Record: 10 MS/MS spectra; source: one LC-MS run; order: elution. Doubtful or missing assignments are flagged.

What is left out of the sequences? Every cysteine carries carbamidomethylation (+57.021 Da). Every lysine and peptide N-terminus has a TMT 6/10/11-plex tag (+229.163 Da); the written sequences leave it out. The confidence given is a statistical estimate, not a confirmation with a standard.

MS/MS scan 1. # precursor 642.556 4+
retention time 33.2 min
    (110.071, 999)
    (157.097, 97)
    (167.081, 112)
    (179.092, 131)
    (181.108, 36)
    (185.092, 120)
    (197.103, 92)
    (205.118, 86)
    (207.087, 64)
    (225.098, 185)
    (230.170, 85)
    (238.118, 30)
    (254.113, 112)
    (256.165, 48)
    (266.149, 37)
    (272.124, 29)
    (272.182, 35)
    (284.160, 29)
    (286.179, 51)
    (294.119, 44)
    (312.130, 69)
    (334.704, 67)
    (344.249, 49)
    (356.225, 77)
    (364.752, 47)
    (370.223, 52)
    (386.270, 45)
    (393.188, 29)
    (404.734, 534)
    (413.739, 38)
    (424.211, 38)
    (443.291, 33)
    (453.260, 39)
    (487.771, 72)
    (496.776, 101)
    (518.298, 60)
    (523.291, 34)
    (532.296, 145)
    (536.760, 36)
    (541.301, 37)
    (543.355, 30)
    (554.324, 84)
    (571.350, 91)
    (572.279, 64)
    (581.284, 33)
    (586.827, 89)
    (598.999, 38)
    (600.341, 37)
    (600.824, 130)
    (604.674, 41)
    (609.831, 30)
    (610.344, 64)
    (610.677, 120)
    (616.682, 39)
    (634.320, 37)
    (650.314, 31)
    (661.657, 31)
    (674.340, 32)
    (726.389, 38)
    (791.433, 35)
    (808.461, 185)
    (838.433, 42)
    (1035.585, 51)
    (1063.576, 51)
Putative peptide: RGQPAS[+79.9663]PSAHM[+15.9949]VSHSHSPSVVS, probability 0.98
Mods: phosphorylation on S6 and oxidation on M11
Matched intensity: 73%
Marked peaks: 205.118 [y2], 386.270 [b1], 443.291 [b2], 571.350 [b3], 286.179 [b3^2], 334.704 [b4^2], 370.223 [b5^2], 581.284 [b9^2], 554.324 [b3-NH3], 808.461 [b6-H3PO4], 404.734 [b6-H3PO4^2], 453.260 [b7-H3PO4^2], 496.776 [b8-H3PO4^2], 536.760 [b8-H2O^2], 1063.576 [b9-H3PO4], 532.296 [b9-H3PO4^2], 572.279 [b9-H2O^2], 600.824 [b10-H3PO4^2], 674.340 [b11-H3PO4^2], 543.355 [a3], 157.097 [int(PS-CO)], 167.081 [int(PS-H2O)], 185.092 [int(PS)], 197.103 [int(SH-CO)], 207.087 [int(SH-H2O)], 225.098 [int(SH)], 254.113 [int(SPS-H2O)], 266.149 [int(PSV-H2O)], 272.124 [int(SPS)], 284.160 [int(PSV)], 294.119 [int(SHS-H2O)], 312.130 [int(SHS)], 393.188 [int(PSAH)], 110.071 [Imm-H], 230.170 [intact tag]

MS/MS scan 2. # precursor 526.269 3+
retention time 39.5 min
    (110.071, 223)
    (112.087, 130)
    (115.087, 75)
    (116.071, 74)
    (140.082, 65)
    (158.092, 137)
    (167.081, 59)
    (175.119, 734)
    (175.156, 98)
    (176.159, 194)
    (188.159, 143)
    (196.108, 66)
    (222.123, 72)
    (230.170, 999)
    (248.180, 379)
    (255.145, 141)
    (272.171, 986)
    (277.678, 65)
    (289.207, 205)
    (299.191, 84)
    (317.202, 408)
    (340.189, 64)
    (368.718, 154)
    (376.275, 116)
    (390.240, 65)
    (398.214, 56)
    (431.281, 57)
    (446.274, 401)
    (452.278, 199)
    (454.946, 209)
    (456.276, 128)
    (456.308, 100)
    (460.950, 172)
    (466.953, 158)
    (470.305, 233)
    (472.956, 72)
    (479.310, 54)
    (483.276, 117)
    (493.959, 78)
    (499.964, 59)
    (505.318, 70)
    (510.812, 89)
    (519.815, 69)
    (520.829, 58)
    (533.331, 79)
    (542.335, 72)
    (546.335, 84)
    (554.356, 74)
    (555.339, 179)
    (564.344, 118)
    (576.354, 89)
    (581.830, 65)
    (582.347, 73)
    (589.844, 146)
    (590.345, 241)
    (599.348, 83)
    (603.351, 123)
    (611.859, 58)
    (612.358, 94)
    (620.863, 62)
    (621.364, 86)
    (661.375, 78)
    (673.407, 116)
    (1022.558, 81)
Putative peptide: SPS[+79.9663]VKTS[+79.9663]PR, probability 0.70 or SPSVKT[+79.9663]S[+79.9663]PR, probability 0.20 or S[+79.9663]PSVKTS[+79.9663]PR, probability 0.05
These differ only in where the modification sits.
Marked peaks (best match): 175.119 [y1], 272.171 [y2], 317.202 [b1], 158.092 [y1-NH3], 255.145 [y2-NH3], 483.276 [b3-H3PO4], 582.347 [b4-H3PO4], 470.305 [b5-H3PO4^2], 520.829 [b6-H3PO4^2], 289.207 [a1], 112.087 [Imm-R-NH3], 230.170 [intact tag]

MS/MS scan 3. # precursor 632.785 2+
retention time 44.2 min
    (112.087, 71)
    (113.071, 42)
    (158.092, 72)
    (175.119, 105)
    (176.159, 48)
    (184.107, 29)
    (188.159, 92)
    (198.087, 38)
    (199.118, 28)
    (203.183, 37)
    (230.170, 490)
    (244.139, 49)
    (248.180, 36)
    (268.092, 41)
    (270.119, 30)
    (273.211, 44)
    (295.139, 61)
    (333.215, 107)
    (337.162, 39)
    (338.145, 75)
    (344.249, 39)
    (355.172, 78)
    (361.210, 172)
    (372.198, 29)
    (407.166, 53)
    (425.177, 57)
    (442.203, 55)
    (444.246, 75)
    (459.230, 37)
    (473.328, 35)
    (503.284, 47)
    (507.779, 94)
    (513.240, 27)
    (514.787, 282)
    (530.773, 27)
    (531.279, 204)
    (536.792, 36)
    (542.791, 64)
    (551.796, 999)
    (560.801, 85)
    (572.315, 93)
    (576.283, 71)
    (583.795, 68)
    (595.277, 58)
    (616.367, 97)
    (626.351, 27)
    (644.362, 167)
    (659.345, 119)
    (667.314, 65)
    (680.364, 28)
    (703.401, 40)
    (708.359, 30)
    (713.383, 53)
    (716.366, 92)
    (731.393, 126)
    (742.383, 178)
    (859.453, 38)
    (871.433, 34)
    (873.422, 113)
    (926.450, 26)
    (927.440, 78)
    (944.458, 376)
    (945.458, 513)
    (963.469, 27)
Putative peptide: MM[+15.9949]SLSQS[+79.9663]R, probability 0.85 or something else, probability 0.15
Mods: oxidation on M2 and phosphorylation on S7
Matched intensity: 33%
Marked peaks: 175.119 [y1], 361.210 [b1], 595.277 [b3], 708.359 [b4], 158.092 [y1-NH3], 244.139 [y2-H3PO4], 372.198 [y3-H3PO4], 459.230 [y4-H3PO4], 572.315 [y5-H3PO4], 659.345 [y6-H3PO4], 444.246 [b2-CH4SO], 531.279 [b3-CH4SO], 644.362 [b4-CH4SO], 731.393 [b5-CH4SO], 859.453 [b6-CH4SO], 333.215 [a1], 680.364 [a4], 583.795 [p-H3PO4^2], 112.087 [Imm-R-NH3], 230.170 [intact tag]

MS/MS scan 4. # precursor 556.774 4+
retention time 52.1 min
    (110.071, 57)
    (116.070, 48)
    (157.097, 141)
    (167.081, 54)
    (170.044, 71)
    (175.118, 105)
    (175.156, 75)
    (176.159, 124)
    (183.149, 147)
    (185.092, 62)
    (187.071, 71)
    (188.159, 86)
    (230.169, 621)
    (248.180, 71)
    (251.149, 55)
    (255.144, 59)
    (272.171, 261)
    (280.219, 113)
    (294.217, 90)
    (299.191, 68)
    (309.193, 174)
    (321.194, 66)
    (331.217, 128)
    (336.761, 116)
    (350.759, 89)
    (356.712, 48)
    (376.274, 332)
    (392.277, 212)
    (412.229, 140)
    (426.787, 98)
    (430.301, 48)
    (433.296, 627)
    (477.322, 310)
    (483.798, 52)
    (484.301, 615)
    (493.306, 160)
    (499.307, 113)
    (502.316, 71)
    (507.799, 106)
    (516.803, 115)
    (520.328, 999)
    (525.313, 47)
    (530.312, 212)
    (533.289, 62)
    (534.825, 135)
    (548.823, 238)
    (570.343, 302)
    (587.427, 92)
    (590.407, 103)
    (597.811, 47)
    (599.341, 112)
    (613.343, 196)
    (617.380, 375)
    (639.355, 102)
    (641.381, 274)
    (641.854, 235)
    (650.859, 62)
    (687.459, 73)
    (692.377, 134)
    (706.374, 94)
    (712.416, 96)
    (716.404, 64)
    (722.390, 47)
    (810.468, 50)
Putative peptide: KLT[+79.9663]S[+79.9663]DEEGEPSGK, probability 0.99
Mods: phosphorylation on T3 and phosphorylation on S4
Matched intensity: 37%
Marked peaks: 376.274 [y1], 433.296 [y2], 520.328 [y3], 617.380 [y4], 309.193 [y4^2], 587.427 [b1], 294.217 [b1^2], 350.759 [b2^2], 502.316 [y3-H2O], 392.277 [b3-H3PO4^2], 533.289 [b5-H3PO4^2], 597.811 [b6-H3PO4^2], 230.169 [intact tag]

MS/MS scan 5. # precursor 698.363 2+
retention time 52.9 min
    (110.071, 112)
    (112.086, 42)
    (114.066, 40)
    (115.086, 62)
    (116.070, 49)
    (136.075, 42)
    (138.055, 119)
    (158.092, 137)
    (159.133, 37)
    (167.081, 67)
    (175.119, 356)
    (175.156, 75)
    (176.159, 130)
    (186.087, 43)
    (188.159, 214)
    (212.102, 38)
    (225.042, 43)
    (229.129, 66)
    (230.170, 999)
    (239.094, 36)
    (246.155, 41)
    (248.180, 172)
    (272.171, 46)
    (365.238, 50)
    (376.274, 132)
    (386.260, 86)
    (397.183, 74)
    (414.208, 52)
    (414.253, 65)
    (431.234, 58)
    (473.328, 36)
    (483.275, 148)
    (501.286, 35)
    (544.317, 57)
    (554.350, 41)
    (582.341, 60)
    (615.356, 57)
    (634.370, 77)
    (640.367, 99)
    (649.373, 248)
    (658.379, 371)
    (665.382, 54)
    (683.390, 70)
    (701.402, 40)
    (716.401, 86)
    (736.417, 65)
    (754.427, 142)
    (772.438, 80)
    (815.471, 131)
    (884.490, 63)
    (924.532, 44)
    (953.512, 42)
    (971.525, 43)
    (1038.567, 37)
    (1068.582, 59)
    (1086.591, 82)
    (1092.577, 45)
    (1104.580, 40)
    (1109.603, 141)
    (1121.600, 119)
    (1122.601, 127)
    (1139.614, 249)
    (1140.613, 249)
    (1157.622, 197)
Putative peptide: PSS[+79.9663]VTALGQAR, probability 0.99
Mods: phosphorylation on S3
Matched intensity: 44%
Marked peaks: 175.119 [y1], 246.155 [y2], 431.234 [y4], 544.317 [y5], 615.356 [y6], 716.401 [y7], 815.471 [y8], 414.253 [b2], 158.092 [y1-NH3], 229.129 [y2-NH3], 414.208 [y4-NH3], 884.490 [y9-H3PO4], 971.525 [y10-H3PO4], 483.275 [b3-H3PO4], 582.341 [b4-H3PO4], 683.390 [b5-H3PO4], 754.427 [b6-H3PO4], 924.532 [b8-H3PO4], 386.260 [a2], 649.373 [p-H3PO4^2], 112.086 [Imm-R-NH3], 230.170 [intact tag]

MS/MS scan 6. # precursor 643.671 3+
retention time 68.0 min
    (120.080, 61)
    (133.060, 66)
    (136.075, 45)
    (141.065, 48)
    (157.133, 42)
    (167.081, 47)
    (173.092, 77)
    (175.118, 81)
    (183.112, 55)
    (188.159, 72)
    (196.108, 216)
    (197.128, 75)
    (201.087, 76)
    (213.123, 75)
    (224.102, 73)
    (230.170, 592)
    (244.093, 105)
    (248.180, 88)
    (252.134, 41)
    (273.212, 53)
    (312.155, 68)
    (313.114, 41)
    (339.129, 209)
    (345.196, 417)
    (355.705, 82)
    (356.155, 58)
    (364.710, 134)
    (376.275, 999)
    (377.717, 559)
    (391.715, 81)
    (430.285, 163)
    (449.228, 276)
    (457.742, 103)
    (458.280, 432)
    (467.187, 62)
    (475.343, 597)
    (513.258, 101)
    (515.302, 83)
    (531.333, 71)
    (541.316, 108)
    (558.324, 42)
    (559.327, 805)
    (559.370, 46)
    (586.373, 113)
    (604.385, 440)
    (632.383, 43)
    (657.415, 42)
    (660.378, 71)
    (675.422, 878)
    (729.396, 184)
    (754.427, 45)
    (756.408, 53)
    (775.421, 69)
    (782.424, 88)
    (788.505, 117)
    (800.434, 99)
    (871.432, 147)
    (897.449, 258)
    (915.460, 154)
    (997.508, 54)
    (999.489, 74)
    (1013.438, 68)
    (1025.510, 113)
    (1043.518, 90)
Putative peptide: DITTS[+79.9663]ADQIAEVK, probability 0.90 or DITT[+79.9663]SADQIAEVK, probability 0.05
These differ only in where the modification sits.
Mods: phosphorylation on S5
Matched intensity: 63%
Marked peaks (best match): 376.275 [y1], 475.343 [y2], 604.385 [y3], 675.422 [y4], 788.505 [y5], 345.196 [b1], 458.280 [b2], 559.327 [b3], 660.378 [b4], 1013.438 [b7], 586.373 [y3-H2O], 657.415 [y4-H2O], 541.316 [b3-H2O], 729.396 [b5-H3PO4], 800.434 [b6-H3PO4], 915.460 [b7-H3PO4], 1043.518 [b8-H3PO4], 430.285 [a2], 531.333 [a3], 632.383 [a4], 173.092 [int(AE-CO)], 201.087 [int(AE)], 244.093 [int(DQ)], 230.170 [intact tag]

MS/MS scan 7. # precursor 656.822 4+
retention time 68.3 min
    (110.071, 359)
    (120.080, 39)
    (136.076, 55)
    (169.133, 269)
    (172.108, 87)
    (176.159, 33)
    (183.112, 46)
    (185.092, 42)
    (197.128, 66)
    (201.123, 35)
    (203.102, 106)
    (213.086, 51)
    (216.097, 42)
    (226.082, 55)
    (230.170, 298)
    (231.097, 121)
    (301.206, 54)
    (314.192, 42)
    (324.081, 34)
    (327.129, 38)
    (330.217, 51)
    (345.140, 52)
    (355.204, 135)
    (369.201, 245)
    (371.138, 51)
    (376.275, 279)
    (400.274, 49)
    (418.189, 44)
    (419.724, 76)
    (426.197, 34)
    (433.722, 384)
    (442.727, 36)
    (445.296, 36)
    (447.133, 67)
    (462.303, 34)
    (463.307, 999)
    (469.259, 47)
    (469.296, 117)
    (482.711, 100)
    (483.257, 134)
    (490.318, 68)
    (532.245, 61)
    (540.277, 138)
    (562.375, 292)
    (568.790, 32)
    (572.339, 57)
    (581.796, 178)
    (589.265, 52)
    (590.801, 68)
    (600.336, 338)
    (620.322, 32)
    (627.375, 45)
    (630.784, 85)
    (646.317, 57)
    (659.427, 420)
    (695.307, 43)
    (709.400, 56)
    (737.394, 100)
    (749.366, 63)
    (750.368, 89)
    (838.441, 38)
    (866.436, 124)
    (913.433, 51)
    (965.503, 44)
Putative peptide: AVS[+79.9663]MHEVNTEVTENDPVSK, probability 0.99
Mods: phosphorylation on S3
Matched intensity: 79%
Marked peaks: 376.275 [y1], 463.307 [y2], 562.375 [y3], 659.427 [y4], 330.217 [y4^2], 301.206 [b1], 400.274 [b2], 418.189 [b5^2], 482.711 [b6^2], 532.245 [b7^2], 589.265 [b8^2], 445.296 [y2-H2O], 469.296 [b3-H3PO4], 600.336 [b4-H3PO4], 737.394 [b5-H3PO4], 369.201 [b5-H3PO4^2], 866.436 [b6-H3PO4], 433.722 [b6-H3PO4^2], 965.503 [b7-H3PO4], 483.257 [b7-H3PO4^2], 540.277 [b8-H3PO4^2], 590.801 [b9-H3PO4^2], 630.784 [b9-H2O^2], 695.307 [b10-H2O^2], 169.133 [int(PV-CO)], 183.112 [int(VT-H2O)], 185.092 [int(DP-CO)], 197.128 [int(PV)], 201.123 [int(VT)], 203.102 [int(TE-CO)], 213.086 [int(DP)], 216.097 [int(NT)], 231.097 [int(TE)], 327.129 [int(NDP)], 345.140 [int(NTE)], 426.197 [int(NDPV)], 110.071 [Imm-H], 230.170 [intact tag]

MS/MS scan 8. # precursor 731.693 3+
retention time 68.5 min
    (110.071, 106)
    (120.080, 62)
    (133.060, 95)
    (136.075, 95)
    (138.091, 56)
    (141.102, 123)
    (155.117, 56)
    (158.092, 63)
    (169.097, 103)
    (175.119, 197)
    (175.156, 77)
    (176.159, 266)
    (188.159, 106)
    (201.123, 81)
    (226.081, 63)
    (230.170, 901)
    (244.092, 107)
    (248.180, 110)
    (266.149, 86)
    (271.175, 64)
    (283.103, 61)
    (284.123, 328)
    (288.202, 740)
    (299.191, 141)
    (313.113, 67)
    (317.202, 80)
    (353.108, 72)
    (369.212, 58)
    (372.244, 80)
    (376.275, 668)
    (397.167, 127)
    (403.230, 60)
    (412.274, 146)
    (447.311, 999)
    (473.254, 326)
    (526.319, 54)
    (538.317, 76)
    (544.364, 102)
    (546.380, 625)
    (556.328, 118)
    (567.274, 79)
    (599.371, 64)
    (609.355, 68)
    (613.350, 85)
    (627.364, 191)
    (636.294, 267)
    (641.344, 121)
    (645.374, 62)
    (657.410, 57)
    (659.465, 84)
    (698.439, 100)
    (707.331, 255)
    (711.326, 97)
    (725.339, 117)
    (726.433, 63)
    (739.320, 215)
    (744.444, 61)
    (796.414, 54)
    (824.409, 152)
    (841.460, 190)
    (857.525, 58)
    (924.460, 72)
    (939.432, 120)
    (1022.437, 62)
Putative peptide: S[+79.9663]IGSAVDQGNES[+79.9663]IVAK, probability 0.99
Mods: phosphorylation on S1 and phosphorylation on S12
Matched intensity: 51%
Marked peaks: 376.275 [y1], 447.311 [y2], 546.380 [y3], 659.465 [y4], 397.167 [b1], 567.274 [b3], 725.339 [b5], 824.409 [b6], 939.432 [b7], 857.525 [y6-H3PO4], 412.274 [b2-H3PO4], 556.328 [b4-H3PO4], 636.294 [b4-H2O], 627.364 [b5-H3PO4], 707.331 [b5-H2O], 726.433 [b6-H3PO4], 841.460 [b7-H3PO4], 796.414 [a6], 244.092 [int(DQ)], 230.170 [intact tag]

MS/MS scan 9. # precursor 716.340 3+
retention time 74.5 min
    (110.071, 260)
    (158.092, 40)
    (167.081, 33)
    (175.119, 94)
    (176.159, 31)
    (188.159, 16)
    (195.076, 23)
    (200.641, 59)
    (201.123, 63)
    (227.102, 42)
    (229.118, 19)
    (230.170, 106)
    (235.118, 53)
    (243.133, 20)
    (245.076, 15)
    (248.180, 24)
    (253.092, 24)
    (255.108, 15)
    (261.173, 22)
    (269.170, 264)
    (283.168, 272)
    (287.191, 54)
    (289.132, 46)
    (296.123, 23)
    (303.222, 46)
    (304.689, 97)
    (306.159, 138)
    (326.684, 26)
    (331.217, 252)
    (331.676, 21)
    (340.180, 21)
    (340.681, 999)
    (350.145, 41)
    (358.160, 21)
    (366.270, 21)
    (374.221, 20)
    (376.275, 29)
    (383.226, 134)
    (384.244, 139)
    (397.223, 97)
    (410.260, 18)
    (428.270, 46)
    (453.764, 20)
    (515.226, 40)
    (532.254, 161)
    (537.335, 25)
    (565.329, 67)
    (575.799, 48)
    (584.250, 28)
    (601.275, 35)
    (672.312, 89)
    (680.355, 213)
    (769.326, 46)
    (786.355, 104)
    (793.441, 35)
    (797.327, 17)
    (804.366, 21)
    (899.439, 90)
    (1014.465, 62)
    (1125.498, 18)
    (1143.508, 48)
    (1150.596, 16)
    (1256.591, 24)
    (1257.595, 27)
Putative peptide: TPHDILEDINAS[+79.9663]PEMR, probability 0.99
Mods: phosphorylation on S12
Matched intensity: 77%
Marked peaks: 175.119 [y1], 306.159 [y2], 532.254 [y4], 331.217 [b1], 428.270 [b2], 565.329 [b3], 283.168 [b3^2], 680.355 [b4], 340.681 [b4^2], 793.441 [b5], 397.223 [b5^2], 453.764 [b6^2], 1150.596 [b8], 575.799 [b8^2], 158.092 [y1-NH3], 289.132 [y2-NH3], 515.226 [y4-NH3], 601.275 [y5-H3PO4], 672.312 [y6-H3PO4], 786.355 [y7-H3PO4], 899.439 [y8-H3PO4], 1014.465 [y9-H3PO4], 1143.508 [y10-H3PO4], 1256.591 [y11-H3PO4], 410.260 [b2-H2O], 331.676 [b4-H2O^2], 303.222 [a1], 537.335 [a3], 201.123 [int(DI-CO)], 227.102 [int(PE)], 229.118 [int(DI)], 235.118 [int(PH)], 243.133 [int(LE)], 245.076 [int(ED)], 253.092 [int(HD)], 350.145 [int(PHD)], 358.160 [int(LED)], 110.071 [Imm-H], 230.170 [intact tag], 1257.595 [y11-H3PO4 13C]

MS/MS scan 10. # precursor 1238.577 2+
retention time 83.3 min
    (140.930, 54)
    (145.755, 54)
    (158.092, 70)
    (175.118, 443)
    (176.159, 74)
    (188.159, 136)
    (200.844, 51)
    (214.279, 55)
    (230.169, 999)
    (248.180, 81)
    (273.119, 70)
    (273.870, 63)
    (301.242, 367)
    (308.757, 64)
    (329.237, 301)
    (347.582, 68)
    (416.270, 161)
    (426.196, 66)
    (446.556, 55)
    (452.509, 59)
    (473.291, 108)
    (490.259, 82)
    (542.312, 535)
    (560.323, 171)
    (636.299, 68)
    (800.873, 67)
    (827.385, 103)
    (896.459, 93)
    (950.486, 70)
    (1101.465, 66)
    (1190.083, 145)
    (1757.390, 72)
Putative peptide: VSGS[+79.9663]PEQAVEENLSSYSLDR, probability 0.85 or something else, probability 0.15
Mods: phosphorylation on S4
Matched intensity: 71%
Marked peaks: 175.118 [y1], 490.259 [y4], 827.385 [y7], 329.237 [b1], 416.270 [b2], 473.291 [b3], 158.092 [y1-NH3], 273.119 [y2-NH3], 636.299 [y5-NH3], 542.312 [b4-H3PO4], 896.459 [b7-H3PO4], 301.242 [a1], 426.196 [int(PEQA)], 230.169 [intact tag]

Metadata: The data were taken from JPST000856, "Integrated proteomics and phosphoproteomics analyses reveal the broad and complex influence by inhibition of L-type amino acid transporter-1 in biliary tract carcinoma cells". Biological source: Homo sapiens. Conditions of this sample: strain: KKU-100; material: biliary tract cancer cells; extract: IMAC phosphopeptide enrichment. Cleaved with trypsin. Instrument | Q Exactive.